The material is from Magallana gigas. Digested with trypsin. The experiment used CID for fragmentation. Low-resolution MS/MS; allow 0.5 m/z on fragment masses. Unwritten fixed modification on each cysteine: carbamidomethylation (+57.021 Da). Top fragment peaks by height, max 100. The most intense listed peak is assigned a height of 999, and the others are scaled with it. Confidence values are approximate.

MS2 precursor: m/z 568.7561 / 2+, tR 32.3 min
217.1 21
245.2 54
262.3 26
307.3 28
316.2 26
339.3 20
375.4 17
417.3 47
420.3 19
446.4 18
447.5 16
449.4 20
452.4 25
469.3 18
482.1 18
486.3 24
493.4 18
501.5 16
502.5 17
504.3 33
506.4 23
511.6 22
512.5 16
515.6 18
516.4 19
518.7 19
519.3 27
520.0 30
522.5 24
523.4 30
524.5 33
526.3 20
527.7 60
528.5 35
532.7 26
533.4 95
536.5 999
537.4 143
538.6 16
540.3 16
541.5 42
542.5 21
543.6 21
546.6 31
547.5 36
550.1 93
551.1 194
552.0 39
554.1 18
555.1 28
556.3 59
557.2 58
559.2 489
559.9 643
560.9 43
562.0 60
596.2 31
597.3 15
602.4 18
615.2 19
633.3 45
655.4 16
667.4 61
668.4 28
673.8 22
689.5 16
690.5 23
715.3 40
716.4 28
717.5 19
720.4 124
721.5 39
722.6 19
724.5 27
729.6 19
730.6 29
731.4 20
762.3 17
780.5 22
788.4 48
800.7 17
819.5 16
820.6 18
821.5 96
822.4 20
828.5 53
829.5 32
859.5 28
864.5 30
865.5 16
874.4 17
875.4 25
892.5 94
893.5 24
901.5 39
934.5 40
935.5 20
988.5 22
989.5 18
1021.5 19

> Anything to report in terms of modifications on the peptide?
Modifications to report: none.

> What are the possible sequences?
1) DEATSEELSR (confident, 99%)

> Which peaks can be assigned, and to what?
a2 = 217.1; y2 = 262.3; b3 = 316.2; b4 = 417.3; prec-18^2+ = 559.9; y6 = 720.4; y6 13C = 721.5; y7 = 821.5; y7 13C = 822.4; y8 = 892.5; y8 13C = 893.5; a9 = 934.5

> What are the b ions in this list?
b3 and b4.

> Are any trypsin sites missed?
No site was missed.